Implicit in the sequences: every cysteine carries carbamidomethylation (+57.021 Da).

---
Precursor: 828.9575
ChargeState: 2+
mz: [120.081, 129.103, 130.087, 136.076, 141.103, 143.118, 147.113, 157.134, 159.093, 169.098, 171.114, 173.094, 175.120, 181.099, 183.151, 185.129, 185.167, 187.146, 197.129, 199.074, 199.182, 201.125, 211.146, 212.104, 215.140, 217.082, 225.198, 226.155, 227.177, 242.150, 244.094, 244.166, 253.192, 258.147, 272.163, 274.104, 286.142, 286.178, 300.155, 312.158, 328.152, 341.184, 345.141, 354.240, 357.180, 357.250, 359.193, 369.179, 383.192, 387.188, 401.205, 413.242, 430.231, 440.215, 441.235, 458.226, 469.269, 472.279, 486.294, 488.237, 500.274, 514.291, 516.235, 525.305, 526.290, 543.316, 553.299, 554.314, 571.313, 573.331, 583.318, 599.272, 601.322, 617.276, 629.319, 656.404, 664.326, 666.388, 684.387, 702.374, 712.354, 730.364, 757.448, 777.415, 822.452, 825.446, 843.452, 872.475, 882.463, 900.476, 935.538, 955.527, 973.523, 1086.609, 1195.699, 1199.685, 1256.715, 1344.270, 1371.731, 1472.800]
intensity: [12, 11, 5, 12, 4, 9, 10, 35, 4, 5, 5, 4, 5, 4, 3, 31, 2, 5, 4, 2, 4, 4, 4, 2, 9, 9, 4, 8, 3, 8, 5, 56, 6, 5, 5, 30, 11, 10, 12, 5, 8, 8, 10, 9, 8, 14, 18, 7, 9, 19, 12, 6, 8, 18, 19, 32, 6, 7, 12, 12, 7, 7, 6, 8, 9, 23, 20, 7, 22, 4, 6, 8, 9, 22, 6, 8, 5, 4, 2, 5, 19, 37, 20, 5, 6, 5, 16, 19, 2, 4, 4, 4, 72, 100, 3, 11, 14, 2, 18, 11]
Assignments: 1086.609: y10 | 973.523: y9 | 244.166: y2 | 157.134: a2 | 458.226: b5 | 185.129: b2 | 274.104: internal TDG | 543.316: a6 | 571.313: b6 | 757.448: y7 | 553.299: b6-H2O | 387.188: internal LTDG | 872.475: y8 | 440.215: b5-H2O | 1371.731: y13 | 1256.715: y12 | 357.250: y3 | 300.155: internal GIE | 486.294: y4 | 401.205: b4 | 1472.800: y14 | 286.142: internal DGI | 129.103: y1-H2O | 1199.685: y11 | 147.113: y1 | 286.178: b3 | 217.082: internal TD | 383.192: b4-H2O | 215.140: internal LT | 143.118: internal GI-CO | 656.404: y6 | 226.155: y2-H2O | 430.231: a5 | 413.242: internal GIEI | 469.269: y4-NH3 | 130.087: y1-NH3 | 272.163: internal TGI | 171.114: internal GI | 187.146: internal LT-CO | 211.146: internal IP | 199.182: internal II-CO | 900.476: b9 | 197.129: internal LT-H2O | 666.388: b7-H2O | 183.151: internal IP-CO | 227.177: internal II | 882.463: b9-H2O | 199.074: internal TD-H2O
Putative peptide: ALTDGIITDTGIEIPK, 95%
Molecular formula: C73H125N17O26
Theoretical neutral mass: 1655.8982 Da
Error: +1.4 ppm
Bonds covered: 13 of 15
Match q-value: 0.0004

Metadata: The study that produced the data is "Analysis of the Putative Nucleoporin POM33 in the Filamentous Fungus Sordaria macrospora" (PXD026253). The sample was sourced from Sordaria macrospora. Recorded for this sample: material: mycelium; medium: biomalt maize medium (BMM), liquid; time: 3 days growth; extract: anti-TagRFP-T pulldown, in-gel tryptic digest. The peptides result from digestion with trypsin. Acquired on Q Exactive HF. The software merged each recognised isotope cluster into one peak at charge 1.